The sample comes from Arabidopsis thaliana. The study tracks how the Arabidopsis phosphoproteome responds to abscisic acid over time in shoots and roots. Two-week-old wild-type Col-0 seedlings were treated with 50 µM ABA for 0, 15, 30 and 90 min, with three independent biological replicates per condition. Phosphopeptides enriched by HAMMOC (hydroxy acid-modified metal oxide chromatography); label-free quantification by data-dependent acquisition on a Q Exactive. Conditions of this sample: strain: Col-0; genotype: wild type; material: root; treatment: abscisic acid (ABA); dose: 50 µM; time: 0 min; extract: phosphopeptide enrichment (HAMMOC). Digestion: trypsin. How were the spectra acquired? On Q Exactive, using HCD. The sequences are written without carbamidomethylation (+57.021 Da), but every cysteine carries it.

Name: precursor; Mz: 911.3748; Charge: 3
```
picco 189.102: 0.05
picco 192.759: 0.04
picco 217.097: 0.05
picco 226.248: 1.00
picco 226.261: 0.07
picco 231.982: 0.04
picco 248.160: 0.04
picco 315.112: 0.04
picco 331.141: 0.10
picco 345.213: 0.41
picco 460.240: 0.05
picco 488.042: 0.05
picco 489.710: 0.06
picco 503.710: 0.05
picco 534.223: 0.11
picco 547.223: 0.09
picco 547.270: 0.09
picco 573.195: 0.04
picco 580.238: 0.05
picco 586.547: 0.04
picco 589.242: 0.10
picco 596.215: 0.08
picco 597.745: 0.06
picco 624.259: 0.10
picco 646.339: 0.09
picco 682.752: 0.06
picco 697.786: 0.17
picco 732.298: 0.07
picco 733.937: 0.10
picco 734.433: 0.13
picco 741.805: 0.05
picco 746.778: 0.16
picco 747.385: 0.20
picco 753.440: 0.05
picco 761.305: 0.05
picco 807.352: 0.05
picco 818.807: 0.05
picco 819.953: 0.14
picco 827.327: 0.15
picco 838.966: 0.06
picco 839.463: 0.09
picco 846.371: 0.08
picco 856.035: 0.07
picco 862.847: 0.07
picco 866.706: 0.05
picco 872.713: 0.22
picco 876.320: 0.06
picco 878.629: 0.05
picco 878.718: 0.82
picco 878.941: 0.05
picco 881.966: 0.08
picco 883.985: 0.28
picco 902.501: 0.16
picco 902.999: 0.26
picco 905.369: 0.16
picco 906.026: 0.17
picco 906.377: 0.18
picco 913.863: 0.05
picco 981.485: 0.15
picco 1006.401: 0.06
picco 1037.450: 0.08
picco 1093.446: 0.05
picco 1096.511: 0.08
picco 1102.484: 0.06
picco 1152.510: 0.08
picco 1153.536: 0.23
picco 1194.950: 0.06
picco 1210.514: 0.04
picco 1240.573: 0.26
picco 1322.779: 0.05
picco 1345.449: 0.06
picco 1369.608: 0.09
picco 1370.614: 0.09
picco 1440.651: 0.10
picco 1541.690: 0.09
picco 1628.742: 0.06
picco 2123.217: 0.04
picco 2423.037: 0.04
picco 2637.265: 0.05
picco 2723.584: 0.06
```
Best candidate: S(+79.97)FNTEGHNHSTAESGDAYTVSDPTK [high, 98%]
PTMs: phosphorylation on S1
Chemical formula: C110H163N32O48P
Calculated monoisotopic mass: 2731.1035 Da
Matched intensity: 47%
Precursor neutral mass: 2731.103 Da
Residues whose order the peaks leave open: S1-N3, T4-E5, G6-H9, A17-Y18, T24-K25
Peak annotations: 878.72 [precursor-H3PO4+++]; 345.21 [y3]; 1240.57 [y12]; 1153.54 [y11]; 747.39 [y7]; 697.79 [b13-H3PO4++]; 746.78 [b13++]; 905.37 [precursor-H2O+++]; 981.49 [y9]; 827.33 [b16-H3PO4++]; 331.14 [b3-H3PO4]; 1440.65 [y14]; 547.22 [b10-H3PO4++]; 547.27 [y5]; 1541.69 [y15]; 646.34 [y6]; 1370.61 [y13 iso1]; 1369.61 [y13]; 1096.51 [y10]; 1037.45 [y20++]; 596.22 [b10++]; 1152.51 [y22++]; 862.85 [b17-H3PO4++]; 876.32 [b16++]; 1006.40 [b9-H3PO4]; 1628.74 [y16]; 597.75 [b11-H3PO4++]; 818.81 [b15++]; 460.24 [y4]; 503.71 [b9-H3PO4++]; 217.10 [b2-H3PO4]; 248.16 [y2]